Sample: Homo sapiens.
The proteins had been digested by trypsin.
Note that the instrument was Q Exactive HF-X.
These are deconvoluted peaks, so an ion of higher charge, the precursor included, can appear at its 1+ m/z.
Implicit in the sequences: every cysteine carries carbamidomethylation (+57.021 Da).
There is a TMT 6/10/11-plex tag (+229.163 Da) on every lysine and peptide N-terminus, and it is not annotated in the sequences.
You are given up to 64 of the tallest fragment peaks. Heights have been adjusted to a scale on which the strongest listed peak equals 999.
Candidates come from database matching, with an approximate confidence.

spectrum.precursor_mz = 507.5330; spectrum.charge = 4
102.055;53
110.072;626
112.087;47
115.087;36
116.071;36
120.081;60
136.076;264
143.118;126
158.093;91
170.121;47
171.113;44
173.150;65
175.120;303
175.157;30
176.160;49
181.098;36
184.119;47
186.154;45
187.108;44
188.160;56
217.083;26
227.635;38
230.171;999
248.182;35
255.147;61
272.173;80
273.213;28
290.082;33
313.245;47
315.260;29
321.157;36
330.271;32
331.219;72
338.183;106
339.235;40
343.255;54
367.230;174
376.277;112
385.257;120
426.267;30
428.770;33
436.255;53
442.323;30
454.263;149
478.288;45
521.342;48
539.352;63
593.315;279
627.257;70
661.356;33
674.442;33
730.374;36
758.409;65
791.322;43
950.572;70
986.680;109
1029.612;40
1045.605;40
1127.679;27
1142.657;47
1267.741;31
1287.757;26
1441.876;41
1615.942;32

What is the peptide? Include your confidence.
HSLSGSSPGMKDIPR
P(correct): 99%

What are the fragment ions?
tag ion = 230.171; H immonium = 110.072; y1 = 175.120; b1 = 367.230; b2 = 454.263; y3 = 385.257; y1-NH3 = 158.093; y2 = 272.173; internal PGMKD = 758.409; a3 = 539.352; y2-NH3 = 255.147; b2-H2O = 436.255; R-NH3 immonium = 112.087; y8 = 1142.657; b1^2+ = 184.119; a1 = 339.235; y7 = 1045.605; b2^2+ = 227.635; internal GMKD = 661.356; a2 = 426.267